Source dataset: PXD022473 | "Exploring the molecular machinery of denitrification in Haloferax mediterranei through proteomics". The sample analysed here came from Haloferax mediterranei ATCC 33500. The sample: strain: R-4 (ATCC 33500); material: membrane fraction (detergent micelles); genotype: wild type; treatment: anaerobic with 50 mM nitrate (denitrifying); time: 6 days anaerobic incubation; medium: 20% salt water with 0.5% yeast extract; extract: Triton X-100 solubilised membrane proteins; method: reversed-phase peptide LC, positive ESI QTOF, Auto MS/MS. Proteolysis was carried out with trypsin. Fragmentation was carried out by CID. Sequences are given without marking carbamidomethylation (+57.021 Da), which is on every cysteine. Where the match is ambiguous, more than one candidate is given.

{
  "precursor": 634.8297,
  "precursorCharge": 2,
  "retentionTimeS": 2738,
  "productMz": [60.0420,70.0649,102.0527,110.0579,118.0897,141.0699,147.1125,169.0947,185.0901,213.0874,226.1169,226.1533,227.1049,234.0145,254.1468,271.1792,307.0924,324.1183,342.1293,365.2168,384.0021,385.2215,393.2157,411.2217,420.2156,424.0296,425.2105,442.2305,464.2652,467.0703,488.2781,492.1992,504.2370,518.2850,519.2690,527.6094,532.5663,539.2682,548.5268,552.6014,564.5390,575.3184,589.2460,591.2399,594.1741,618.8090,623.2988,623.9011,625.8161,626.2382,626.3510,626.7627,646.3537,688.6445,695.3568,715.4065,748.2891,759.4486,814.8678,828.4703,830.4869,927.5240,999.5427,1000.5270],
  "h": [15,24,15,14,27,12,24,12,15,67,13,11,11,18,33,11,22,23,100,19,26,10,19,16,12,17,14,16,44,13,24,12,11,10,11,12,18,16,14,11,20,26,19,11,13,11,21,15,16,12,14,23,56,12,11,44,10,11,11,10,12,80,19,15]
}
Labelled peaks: [(147.1125, "y(1) +K"), (488.2781, "y(6)"), (575.3184, "y(7) +S"), (646.3537, "y(8) +A"), (759.4486, "y(9) +L"), (830.4869, "y(10) +A"), (927.5240, "y(11) +P"), (464.2652, "y(11)^2+"), (213.0874, "b(2) +DP"), (342.1293, "b(3) +E"), (623.2988, "b(6) +PAL"), (324.1183, "b(3)-H2O"), (492.1992, "b(5)-H2O"), (185.0901, "a(2)"), (625.8161, "parent-H2O^2+"), (411.2217, "internal EPAL"), (70.0649, "P immonium")]
Proposed sequence: DPEPALASGLGGGK
Estimated confidence: high
Other candidates: nothing close
Mods: none
Chemical formula: C54H89N15O20
Theoretical neutral mass: 1267.6408 Da
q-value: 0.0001
Observed mass: 1267.645 Da